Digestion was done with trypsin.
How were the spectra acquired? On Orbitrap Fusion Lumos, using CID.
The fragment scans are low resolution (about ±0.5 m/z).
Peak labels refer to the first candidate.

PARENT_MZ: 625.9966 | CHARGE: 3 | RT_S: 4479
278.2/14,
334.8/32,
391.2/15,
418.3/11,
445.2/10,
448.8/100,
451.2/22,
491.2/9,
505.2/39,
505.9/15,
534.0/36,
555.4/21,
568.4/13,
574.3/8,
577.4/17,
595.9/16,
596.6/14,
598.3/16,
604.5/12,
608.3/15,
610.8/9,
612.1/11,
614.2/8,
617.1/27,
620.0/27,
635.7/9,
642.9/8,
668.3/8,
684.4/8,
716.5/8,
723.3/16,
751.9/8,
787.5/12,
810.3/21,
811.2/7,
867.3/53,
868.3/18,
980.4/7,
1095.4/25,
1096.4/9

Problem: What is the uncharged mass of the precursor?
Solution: Neutral mass = 3 × (m/z − 1.00728) = 1874.968 Da.

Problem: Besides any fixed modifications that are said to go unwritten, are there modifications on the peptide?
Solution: Yes. Modification entry: a TMTpro tag on the N-terminus and methylthio (MMTS) blocking on C9.

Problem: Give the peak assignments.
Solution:
445.2 → y5
574.3 → y6 +E
723.3 → y7 +C(mmts)
810.3 → y8 +S
867.3 → y9 +G
980.4 → y10 +L
491.2 → y10 2+
1095.4 → y11 +D
418.3 → b1 +(tmtpro)-L
555.4 → b2 +H
278.2 → b2 2+
668.3 → b3 +L
334.8 → b3 2+
391.2 → b4 2+ +I
448.8 → b5 2+ +D
505.2 → b6 2+ +L
534.0 → b7 2+ +G
577.4 → b8 2+ +S
716.5 → b10 2+ +C(mmts)E
751.9 → b11 2+ +A
787.5 → b12 2+ +A
595.9 → y12-H2O 2+
568.4 → b8-H2O 2+
642.9 → b9-H2O 2+
620.0 → prec-H2O 3+
811.2 → y8 isotope
868.3 → y9 isotope
1096.4 → y11 isotope

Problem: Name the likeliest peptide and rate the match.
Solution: (tmtpro)-LHLIDLGSC(mmts)EAAAGR
Confidence in the match: 99%

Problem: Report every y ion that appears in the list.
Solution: y5, y6, y7, y8, y9, y10 and y11.

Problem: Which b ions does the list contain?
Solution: b1, b2, b3, b4, b5, b6, b7, b8, b10, b11 and b12.

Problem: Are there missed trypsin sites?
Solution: Zero.